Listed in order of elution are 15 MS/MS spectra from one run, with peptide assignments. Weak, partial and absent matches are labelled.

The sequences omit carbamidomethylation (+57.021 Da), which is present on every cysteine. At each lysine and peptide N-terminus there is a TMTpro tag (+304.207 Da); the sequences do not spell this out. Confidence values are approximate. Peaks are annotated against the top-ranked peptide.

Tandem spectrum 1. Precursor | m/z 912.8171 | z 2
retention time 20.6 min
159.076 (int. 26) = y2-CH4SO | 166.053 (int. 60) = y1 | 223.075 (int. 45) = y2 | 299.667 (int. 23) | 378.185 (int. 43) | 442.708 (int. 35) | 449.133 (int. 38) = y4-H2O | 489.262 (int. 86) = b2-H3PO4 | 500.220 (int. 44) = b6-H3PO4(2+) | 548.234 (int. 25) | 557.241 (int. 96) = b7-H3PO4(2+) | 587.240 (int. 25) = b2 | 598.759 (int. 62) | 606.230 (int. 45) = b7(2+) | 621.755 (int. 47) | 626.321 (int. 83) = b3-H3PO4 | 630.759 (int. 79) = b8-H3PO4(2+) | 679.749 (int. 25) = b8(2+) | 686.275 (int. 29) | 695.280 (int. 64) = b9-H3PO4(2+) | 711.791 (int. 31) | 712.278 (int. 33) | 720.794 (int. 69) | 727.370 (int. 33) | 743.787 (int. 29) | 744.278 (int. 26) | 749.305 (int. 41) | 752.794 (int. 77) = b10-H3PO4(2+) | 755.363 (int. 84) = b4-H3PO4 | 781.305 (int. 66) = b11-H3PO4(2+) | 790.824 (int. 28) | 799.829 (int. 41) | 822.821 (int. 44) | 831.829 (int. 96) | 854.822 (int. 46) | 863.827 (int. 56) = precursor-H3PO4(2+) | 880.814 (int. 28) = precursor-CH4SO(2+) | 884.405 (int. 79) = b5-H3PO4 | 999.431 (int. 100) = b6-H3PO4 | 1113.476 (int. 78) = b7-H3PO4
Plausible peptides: {"S[Phospho]DHEEDNM[Oxidation]EDGM[Oxidation]": "secure, 99%"}
Mods: phosphorylation on S1, oxidation on M8 and oxidation on M12; Molecular formula: C60[13C]7H103N16[15N]2O35PS2; Theoretical neutral mass: 1823.6188 Da; Taxon: Homo sapiens; Measured neutral mass: 1823.620 Da

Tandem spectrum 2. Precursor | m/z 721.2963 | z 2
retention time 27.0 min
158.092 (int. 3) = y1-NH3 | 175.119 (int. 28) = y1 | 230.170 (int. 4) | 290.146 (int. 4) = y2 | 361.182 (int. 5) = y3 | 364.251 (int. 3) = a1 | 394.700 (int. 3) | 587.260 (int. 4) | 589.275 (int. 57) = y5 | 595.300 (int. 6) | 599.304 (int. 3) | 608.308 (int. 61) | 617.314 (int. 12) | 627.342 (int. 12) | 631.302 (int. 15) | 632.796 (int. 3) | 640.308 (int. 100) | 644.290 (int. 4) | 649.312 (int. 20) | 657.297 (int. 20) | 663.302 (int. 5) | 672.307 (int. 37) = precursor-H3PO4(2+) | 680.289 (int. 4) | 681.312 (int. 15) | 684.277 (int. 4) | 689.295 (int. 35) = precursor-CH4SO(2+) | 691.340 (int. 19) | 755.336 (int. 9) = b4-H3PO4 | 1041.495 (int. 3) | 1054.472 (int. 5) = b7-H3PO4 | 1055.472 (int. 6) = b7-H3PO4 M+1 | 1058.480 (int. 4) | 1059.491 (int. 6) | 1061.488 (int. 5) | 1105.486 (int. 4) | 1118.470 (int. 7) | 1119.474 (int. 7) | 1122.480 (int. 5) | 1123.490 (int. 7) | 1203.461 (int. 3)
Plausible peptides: {"SM[Oxidation]M[Oxidation]S[Phospho]PMADR": "favoured, 80%", "S[Phospho]M[Oxidation]M[Oxidation]SPMADR": "outside chance, 15%"}
The fragments leave the site open.
Taxon: Homo sapiens; Measured neutral mass: 1440.578 Da

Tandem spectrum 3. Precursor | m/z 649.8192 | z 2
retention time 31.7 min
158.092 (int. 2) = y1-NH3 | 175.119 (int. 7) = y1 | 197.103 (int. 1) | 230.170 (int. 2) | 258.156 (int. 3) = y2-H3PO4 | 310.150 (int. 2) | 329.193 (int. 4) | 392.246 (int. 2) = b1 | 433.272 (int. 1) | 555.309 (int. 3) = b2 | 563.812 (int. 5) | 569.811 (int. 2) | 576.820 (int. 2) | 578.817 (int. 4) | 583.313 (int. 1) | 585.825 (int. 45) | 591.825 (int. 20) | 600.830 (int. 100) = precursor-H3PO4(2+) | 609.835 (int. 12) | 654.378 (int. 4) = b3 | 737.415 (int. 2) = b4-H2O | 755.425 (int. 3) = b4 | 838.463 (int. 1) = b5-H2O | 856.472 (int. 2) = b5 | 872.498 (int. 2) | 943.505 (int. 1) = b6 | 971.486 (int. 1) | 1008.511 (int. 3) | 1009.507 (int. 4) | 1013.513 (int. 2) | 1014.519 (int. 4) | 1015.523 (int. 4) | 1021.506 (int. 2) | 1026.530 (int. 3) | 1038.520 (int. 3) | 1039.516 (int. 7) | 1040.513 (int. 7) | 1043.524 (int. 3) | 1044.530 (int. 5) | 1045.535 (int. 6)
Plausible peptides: {"SYVTTST[Phospho]R": "probable, 95%"}
Mods: phosphorylation on T7; Molecular formula: C46[13C]7H89N12[15N]2O21P; Theoretical neutral mass: 1297.6240 Da; Taxon: Homo sapiens; Measured neutral mass: 1297.624 Da

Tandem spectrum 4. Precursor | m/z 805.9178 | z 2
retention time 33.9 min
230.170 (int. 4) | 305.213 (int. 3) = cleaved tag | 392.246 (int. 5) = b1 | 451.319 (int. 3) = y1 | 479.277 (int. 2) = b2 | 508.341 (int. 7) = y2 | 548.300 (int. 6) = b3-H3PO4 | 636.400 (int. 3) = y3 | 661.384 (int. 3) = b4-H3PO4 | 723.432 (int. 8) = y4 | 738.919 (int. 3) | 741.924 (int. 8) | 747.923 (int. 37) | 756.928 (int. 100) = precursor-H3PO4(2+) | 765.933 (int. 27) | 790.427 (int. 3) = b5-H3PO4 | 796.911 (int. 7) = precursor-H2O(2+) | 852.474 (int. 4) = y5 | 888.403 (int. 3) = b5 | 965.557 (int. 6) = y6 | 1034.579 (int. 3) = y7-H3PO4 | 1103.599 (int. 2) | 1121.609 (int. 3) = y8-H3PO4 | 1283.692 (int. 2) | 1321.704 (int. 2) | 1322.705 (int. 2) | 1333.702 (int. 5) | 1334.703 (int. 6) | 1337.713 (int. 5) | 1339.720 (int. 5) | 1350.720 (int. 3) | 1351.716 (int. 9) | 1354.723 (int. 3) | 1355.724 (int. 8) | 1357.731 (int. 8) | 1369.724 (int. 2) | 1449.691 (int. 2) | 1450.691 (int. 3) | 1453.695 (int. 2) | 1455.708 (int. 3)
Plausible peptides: {"SSS[Phospho]LESQGK": "secure, 98%"}
Mods: phosphorylation on S3; Molecular formula: C52[13C]14H114N13[15N]4O26P; Theoretical neutral mass: 1609.8210 Da; Taxon: Homo sapiens; Measured neutral mass: 1609.821 Da

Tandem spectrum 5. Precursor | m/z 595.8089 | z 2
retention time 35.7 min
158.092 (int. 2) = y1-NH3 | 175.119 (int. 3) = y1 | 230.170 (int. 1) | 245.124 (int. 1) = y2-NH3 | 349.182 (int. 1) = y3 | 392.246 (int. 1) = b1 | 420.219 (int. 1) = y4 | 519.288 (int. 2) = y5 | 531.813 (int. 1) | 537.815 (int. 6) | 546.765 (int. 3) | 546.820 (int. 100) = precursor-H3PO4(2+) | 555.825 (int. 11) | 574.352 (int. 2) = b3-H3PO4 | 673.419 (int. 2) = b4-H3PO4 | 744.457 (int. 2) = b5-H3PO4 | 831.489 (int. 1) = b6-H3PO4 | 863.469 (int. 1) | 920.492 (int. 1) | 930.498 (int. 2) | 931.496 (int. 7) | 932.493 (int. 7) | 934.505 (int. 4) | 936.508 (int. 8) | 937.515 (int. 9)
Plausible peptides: {"SLS[Phospho]VASSR": "probable, 95%", "S[Phospho]LSVASSR": "outside chance, 5%"}
The fragments leave the site open.
Mods: phosphorylation on S3; Molecular formula: C40[13C]7H85N12[15N]2O19P; Theoretical neutral mass: 1189.6029 Da; Taxon: Homo sapiens; Measured neutral mass: 1189.603 Da

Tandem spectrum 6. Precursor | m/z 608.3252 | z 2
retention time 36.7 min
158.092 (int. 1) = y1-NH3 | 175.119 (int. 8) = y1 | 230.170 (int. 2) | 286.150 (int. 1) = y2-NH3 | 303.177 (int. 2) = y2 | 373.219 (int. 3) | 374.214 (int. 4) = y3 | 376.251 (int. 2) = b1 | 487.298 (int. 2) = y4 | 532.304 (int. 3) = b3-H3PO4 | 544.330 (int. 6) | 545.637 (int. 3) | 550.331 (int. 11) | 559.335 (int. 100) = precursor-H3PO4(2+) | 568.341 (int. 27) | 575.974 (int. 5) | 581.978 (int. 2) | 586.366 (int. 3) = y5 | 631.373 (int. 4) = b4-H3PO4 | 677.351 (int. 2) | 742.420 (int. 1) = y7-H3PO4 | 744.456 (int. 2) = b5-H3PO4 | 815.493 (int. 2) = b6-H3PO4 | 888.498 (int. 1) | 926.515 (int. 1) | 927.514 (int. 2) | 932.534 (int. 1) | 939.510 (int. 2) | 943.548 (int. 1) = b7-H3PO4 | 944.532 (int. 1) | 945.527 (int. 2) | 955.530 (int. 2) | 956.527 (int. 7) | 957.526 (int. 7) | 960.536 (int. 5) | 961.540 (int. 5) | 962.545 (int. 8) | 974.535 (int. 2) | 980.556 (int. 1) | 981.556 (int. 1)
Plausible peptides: {"ASS[Phospho]VLAQR": "uncertain, 55%", "AS[Phospho]SVLAQR": "uncertain, 45%"}
The fragments leave the site open.
Taxon: Homo sapiens; Measured neutral mass: 1214.636 Da

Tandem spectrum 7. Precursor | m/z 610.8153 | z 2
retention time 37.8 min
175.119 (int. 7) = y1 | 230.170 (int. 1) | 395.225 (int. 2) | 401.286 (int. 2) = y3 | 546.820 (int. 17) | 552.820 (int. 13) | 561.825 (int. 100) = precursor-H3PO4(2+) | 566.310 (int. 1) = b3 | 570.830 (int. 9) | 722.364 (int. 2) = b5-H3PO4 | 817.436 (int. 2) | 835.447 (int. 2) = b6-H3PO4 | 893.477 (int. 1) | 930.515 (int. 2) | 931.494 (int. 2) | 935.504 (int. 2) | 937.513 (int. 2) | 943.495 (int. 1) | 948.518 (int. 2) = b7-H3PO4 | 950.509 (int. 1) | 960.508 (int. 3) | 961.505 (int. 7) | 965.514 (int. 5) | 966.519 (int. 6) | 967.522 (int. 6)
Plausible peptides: {"SSSSS[Phospho]LLR": "uncertain, 45%", "SSSS[Phospho]SLLR": "uncertain, 45%"}
The fragments leave the site open.
Taxon: Homo sapiens; Measured neutral mass: 1219.616 Da

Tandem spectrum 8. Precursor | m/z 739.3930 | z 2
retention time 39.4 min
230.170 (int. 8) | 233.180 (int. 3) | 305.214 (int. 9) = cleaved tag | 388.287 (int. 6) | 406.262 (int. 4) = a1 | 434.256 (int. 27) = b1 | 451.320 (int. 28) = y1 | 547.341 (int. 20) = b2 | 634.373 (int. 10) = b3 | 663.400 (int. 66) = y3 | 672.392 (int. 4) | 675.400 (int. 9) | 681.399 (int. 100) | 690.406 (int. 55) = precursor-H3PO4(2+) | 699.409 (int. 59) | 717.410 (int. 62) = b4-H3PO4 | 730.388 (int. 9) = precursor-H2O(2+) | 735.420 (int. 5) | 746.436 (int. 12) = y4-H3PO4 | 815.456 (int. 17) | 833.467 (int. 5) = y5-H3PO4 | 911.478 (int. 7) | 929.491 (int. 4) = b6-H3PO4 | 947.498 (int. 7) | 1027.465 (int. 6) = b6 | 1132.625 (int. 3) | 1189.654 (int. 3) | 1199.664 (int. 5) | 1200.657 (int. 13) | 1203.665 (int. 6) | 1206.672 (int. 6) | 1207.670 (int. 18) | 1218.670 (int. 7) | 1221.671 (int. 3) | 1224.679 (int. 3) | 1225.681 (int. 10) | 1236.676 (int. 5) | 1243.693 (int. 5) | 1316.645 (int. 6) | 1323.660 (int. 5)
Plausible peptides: {"ELST[Phospho]PDK": "secure, 98%"}
Mods: phosphorylation on T4; Molecular formula: C49[13C]14H107N10[15N]4O23P; Theoretical neutral mass: 1476.7722 Da; Taxon: Homo sapiens; Measured neutral mass: 1476.771 Da

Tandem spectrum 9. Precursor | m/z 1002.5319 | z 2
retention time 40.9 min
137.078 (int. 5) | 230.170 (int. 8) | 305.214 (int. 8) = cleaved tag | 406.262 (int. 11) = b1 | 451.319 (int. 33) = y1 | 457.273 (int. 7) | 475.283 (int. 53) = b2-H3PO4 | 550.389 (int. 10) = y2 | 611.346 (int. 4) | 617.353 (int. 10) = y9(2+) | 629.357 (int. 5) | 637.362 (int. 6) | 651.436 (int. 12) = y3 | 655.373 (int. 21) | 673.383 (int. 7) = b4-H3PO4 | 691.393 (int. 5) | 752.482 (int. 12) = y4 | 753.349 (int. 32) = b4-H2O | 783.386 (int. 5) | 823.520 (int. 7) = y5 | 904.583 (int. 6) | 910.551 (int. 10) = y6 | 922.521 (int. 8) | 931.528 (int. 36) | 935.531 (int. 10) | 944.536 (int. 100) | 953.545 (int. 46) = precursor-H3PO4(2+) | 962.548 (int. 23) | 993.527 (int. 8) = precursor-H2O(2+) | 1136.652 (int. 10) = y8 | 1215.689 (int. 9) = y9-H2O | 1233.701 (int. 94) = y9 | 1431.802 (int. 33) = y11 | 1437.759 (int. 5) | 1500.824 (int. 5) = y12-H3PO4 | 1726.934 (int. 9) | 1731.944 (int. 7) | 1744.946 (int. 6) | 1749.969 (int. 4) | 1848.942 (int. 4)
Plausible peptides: {"TS[Phospho]PTPPESATTVK": "secure, 99%"}
Mods: phosphorylation on S2; Molecular formula: C72[13C]14H145N16[15N]4O31P; Theoretical neutral mass: 2003.0473 Da; Taxon: Homo sapiens; Measured neutral mass: 2003.049 Da

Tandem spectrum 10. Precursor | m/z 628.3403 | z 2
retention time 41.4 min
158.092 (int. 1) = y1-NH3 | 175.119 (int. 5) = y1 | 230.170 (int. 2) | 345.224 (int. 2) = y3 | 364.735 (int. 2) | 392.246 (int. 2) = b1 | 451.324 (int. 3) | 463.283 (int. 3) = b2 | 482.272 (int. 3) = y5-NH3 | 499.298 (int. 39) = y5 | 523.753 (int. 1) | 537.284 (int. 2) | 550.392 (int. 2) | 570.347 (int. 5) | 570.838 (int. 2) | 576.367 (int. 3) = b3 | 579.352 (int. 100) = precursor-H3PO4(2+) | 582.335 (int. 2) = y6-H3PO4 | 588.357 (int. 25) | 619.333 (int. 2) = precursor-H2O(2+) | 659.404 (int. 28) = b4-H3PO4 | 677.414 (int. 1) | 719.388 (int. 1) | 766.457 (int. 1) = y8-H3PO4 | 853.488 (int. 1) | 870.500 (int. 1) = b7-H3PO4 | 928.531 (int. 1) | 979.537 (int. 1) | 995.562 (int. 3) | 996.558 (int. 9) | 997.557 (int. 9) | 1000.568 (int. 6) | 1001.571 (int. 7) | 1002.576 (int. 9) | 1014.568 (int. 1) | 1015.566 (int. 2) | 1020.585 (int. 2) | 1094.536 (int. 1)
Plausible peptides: {"SAIT[Phospho]PGGLR": "secure, 99%"}
Mods: phosphorylation on T4; Molecular formula: C45[13C]7H92N13[15N]2O18P; Theoretical neutral mass: 1254.6658 Da; Taxon: Homo sapiens; Measured neutral mass: 1254.666 Da

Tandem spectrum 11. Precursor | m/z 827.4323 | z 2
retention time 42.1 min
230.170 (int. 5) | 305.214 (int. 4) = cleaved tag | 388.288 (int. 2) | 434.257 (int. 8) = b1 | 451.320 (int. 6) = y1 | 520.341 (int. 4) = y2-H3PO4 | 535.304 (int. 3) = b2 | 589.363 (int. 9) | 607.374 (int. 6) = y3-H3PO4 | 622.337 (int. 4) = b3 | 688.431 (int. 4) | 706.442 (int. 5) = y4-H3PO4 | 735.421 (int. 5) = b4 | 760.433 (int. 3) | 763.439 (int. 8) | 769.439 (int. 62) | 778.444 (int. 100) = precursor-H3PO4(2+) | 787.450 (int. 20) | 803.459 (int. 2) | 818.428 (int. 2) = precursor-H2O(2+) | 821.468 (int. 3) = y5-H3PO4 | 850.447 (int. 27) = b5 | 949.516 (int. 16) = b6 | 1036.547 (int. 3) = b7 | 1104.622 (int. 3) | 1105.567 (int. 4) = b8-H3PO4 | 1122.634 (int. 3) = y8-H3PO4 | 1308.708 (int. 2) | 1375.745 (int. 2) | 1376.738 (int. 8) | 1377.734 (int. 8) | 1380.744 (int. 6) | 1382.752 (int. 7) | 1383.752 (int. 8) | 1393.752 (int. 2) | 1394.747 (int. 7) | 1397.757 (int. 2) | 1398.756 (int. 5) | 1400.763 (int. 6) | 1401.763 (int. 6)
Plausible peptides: {"ETSLDVSS[Phospho]K": "secure, 98%"}
Mods: phosphorylation on S8; Molecular formula: C55[13C]14H119N12[15N]4O27P; Theoretical neutral mass: 1652.8519 Da; Taxon: Homo sapiens; Measured neutral mass: 1652.850 Da

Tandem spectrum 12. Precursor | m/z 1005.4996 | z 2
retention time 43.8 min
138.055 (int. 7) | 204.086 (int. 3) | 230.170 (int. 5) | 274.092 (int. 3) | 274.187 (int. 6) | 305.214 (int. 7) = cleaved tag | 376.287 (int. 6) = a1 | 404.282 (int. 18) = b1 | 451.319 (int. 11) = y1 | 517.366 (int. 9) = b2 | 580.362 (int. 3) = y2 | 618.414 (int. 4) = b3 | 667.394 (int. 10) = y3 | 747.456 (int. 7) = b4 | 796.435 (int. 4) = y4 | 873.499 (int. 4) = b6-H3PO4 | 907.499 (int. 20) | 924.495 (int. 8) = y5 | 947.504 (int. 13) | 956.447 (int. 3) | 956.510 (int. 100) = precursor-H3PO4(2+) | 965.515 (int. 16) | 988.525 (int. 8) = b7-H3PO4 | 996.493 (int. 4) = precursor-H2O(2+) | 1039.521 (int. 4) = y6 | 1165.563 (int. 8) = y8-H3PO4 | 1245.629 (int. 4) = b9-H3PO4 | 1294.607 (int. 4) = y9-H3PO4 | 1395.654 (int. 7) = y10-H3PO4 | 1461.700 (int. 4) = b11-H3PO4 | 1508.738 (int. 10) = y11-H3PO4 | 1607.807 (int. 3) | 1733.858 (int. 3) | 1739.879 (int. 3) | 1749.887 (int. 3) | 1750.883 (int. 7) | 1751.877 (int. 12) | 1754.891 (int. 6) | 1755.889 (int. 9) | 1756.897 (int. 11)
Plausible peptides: {"VLTEGS[Phospho]DQESEK": "secure, 99%"}
Mods: phosphorylation on S6; Molecular formula: C69[13C]14H139N16[15N]4O34P; Theoretical neutral mass: 2008.9851 Da; Taxon: Homo sapiens; Measured neutral mass: 2008.985 Da

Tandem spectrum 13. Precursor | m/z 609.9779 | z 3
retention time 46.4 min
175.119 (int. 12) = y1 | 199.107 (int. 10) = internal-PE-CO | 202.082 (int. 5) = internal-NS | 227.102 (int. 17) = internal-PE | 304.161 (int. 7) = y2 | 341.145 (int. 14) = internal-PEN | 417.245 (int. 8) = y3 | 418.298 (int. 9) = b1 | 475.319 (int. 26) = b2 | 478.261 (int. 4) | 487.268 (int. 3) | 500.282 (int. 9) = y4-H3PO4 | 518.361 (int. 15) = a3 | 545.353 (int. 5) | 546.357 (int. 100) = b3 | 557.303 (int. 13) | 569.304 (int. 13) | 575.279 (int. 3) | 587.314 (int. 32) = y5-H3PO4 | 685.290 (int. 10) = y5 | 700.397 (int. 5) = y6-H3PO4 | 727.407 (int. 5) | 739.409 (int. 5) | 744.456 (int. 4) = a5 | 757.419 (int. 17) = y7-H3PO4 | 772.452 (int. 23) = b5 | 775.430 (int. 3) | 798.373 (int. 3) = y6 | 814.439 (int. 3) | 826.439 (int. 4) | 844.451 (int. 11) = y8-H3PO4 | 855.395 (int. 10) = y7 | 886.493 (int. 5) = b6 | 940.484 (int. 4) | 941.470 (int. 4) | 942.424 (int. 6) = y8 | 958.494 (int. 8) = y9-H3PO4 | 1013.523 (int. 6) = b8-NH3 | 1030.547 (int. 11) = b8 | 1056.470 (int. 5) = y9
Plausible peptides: {"LGAPENSGIST[Phospho]LER": "probable, 85%", "LGAPENSGIS[Phospho]TLER": "outside chance, 15%"}
The fragments leave the site open.
Mods: phosphorylation on T11; Molecular formula: C68[13C]7H128N19[15N]2O29P; Theoretical neutral mass: 1826.9100 Da; Taxon: Homo sapiens; Measured neutral mass: 1826.912 Da

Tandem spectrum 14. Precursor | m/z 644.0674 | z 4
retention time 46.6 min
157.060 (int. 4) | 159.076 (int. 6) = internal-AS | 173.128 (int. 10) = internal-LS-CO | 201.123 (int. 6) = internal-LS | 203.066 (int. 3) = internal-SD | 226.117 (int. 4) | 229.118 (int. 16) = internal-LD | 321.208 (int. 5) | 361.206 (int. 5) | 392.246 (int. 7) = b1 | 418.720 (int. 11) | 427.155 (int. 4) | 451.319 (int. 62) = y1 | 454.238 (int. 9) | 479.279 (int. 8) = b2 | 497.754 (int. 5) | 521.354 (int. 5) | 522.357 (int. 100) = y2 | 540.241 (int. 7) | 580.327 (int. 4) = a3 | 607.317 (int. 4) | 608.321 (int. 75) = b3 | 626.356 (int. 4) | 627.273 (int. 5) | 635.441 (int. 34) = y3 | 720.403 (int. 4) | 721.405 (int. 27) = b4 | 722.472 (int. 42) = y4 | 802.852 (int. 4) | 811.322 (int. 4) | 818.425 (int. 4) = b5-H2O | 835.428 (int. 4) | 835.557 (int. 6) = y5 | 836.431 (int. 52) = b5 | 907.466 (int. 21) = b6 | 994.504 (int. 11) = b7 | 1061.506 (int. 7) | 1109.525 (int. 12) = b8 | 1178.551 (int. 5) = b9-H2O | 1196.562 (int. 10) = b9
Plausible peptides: {"SSELDASDSSS[Phospho]SSNLSLAK": "outside chance, 35%", "SSELDASDSSSS[Phospho]SNLSLAK": "outside chance, 25%", "SSELDASDSSSSS[Phospho]NLSLAK": "outside chance, 20%", "SSELDASDSS[Phospho]SSSNLSLAK": "outside chance, 15%"}
The fragments leave the site open.
Taxon: Homo sapiens; Measured neutral mass: 2572.240 Da

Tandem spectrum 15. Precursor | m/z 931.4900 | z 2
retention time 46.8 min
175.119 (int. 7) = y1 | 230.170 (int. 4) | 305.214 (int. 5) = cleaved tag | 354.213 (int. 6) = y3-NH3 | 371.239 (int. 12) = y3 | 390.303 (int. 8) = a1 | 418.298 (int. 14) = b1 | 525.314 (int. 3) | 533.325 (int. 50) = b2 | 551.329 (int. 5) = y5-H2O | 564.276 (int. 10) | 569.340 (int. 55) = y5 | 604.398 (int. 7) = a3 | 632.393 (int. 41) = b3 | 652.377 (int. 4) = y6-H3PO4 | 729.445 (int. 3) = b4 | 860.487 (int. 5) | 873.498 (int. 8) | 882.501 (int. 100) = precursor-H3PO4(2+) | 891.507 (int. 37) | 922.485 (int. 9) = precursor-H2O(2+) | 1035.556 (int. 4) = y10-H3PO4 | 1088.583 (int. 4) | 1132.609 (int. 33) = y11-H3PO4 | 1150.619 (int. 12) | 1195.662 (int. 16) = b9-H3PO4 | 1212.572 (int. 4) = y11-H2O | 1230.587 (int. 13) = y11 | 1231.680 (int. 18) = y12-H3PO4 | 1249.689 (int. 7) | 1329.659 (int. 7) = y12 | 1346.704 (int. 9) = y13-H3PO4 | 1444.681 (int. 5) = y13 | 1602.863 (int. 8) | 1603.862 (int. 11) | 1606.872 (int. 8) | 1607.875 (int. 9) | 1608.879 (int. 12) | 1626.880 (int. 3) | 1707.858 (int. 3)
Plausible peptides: {"IDVPPTANT[Phospho]PTPVR": "probable, 95%"}
Mods: phosphorylation on T9; Molecular formula: C73[13C]7H134N19[15N]2O27P; Theoretical neutral mass: 1860.9671 Da; Taxon: Homo sapiens; Measured neutral mass: 1860.965 Da

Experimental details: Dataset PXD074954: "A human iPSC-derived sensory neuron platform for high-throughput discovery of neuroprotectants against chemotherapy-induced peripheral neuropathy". The sample under study is from Homo sapiens. SDS lysis, reduction/alkylation, methanol/chloroform precipitation, Lys-C/trypsin digestion, Fe-NTA phosphopeptide enrichment, TMTpro 18plex labelling, high-pH reversed-phase fractionation into 24 fractions, LC-MS/MS on Orbitrap Ascend. Recorded for this sample: run type: fraction series; extract: Fe-NTA phosphopeptide enrichment; fraction: 14. The protease here was trypsin. For these measurements the instrument was Orbitrap Ascend and fragmentation was done by HCD.